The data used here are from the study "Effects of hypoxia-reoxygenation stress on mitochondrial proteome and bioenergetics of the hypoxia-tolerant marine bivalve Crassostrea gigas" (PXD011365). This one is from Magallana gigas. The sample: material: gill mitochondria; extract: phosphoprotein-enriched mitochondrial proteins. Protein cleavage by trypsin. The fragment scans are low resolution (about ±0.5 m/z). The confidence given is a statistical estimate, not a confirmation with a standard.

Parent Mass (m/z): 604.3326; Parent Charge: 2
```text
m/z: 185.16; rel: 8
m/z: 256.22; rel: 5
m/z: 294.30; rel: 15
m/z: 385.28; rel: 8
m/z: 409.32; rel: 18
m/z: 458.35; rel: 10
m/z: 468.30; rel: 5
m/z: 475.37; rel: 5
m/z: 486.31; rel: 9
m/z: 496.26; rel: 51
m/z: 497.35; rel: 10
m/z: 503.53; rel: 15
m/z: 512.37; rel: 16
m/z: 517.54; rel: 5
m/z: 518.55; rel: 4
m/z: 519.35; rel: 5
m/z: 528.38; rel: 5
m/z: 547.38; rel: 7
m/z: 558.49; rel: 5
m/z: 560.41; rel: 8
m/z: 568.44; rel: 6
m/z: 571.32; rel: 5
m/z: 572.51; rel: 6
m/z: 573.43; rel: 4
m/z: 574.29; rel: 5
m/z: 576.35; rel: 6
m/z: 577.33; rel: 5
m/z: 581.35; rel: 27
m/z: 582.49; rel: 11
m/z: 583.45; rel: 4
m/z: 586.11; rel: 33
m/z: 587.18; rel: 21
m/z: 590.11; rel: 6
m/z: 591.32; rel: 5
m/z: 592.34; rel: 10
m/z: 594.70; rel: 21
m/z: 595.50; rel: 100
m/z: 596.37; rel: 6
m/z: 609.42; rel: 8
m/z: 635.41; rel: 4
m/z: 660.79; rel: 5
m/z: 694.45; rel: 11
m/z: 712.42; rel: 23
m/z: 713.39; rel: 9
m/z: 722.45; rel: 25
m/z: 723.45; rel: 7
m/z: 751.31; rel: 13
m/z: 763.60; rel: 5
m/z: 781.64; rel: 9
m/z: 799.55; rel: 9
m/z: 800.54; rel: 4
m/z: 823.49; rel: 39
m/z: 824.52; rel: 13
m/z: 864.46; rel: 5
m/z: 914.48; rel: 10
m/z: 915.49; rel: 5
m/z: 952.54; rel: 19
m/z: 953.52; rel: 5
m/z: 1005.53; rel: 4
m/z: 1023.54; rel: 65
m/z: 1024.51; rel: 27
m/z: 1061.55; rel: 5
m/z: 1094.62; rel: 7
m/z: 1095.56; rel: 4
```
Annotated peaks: y(2) 294.30; y(3) 409.32; y(4) 496.26; y(5) 609.42; y(6) 722.45; y(7) 823.49; y(8) 952.54; y(9) 1023.54; y(9)++ 512.37; y(10) 1094.62; b(2) 185.16; b(3) 256.22; b(4) 385.28; b(5) 486.31; b(7) 712.42; b(8) 799.55; b(9) 914.48; b(10) 1061.55; y(5)-NH3 592.34; y(9)-H2O 1005.53; y(9)-H2O++ 503.53; b(5)-H2O 468.30; b(6)-H2O 581.35; b(7)-H2O 694.45; a(6) 571.32; precursor-H2O++ 595.50; y(4) M+1 497.35; b(6)-H2O M+1 582.49; b(7) M+1 713.39; y(6) M+1 723.45; b(8) M+1 800.54; y(7) M+1 824.52; b(9) M+1 915.49; y(8) M+1 953.52; y(9) M+1 1024.51; y(10) M+1 1095.56
Potential peptides:
  LAAETLLSDFK (99%)
Measured neutral mass: 1206.651 Da
Stretches of unproven order: none